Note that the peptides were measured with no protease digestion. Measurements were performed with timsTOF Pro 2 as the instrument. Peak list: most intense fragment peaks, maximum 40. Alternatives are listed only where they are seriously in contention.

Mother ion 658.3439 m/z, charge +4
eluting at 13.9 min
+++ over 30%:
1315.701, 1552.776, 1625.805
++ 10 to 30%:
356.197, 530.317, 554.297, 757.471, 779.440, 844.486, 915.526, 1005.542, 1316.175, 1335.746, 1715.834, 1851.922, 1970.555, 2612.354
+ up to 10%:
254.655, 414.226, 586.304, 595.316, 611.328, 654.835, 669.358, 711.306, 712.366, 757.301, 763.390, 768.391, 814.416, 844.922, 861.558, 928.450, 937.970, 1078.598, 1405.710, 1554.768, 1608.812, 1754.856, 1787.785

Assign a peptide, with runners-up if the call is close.
RAQPTPKPEPSFSEYASVQVQRK (prob. 0.99)

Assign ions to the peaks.
  1625.805 y14
  1552.776 b14
  1851.922 y16
  844.486 y7
  915.526 y8
  554.297 b5
  779.440 b7
  757.471 y6
  356.197 b3
  1715.834 b15
  1005.542 b9
  1078.598 y9
  768.391 b14-NH3++
  1754.856 y15
  1405.710 b13-H2O
  414.226 y7-NH3++
  928.450 b17-H2O++
  586.304 b11-H2O++
  595.316 b11++
  712.366 b13++
  1608.812 y14-NH3

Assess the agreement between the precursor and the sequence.
m/z calculated: 658.3476. Resulting error: -5.6 ppm.

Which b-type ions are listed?
b3, b5, b7, b9, b11, b13, b14 and b15.